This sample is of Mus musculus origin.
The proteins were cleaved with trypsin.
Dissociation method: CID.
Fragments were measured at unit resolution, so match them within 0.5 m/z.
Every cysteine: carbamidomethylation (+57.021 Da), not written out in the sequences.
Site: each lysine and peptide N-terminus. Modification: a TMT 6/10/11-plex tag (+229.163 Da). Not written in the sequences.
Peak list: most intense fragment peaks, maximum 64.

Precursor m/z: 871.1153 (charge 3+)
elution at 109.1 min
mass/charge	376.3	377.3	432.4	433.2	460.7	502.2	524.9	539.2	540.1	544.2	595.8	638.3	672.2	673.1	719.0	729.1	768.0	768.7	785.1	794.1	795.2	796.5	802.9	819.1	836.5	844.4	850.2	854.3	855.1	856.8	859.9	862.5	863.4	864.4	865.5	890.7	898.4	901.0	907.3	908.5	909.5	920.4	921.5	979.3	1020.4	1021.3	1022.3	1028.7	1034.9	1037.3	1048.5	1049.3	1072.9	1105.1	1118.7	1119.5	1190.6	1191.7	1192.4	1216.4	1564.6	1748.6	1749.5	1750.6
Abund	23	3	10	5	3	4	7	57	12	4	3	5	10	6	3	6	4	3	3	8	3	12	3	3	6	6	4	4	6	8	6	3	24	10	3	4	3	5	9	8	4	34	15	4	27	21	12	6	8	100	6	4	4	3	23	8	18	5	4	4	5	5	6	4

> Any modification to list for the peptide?
No modifications to list.

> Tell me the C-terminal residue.
It is lysine (K).

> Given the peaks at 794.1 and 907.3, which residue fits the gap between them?
Taking the difference yields 113.2, in agreement with leucine or isoleucine (L/I), residue mass 113.1.

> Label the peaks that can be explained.
376.3 [y1 +K] | 539.2 [y2 +Y] | 638.3 [y3 +V] | 863.4 [y5 +PQ] | 432.4 [y5^2] | 920.4 [y6 +G] | 460.7 [y6^2] | 1048.5 [y7 +Q] | 768.0 [y11^2] | 796.5 [y12^2 +G] | 794.1 [b4] | 907.3 [b5 +L] | 1020.4 [b6 +I] | 1190.6 [b8 +GI] | 1748.6 [b13] | 1037.3 [b16^2 +PQV] | 1118.7 [b17^2 +Y] | 377.3 [y1 isotope] | 540.1 [y2 isotope] | 795.2 [b4 isotope] | 864.4 [y5 isotope] | 921.5 [y6 isotope] | 1021.3 [b6 isotope] | 1191.7 [b8 isotope] | 1749.5 [b13 isotope]

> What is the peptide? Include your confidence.
1. CCMILIGIDEEQGPQVYK (confidence 99%)

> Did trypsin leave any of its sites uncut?
None present.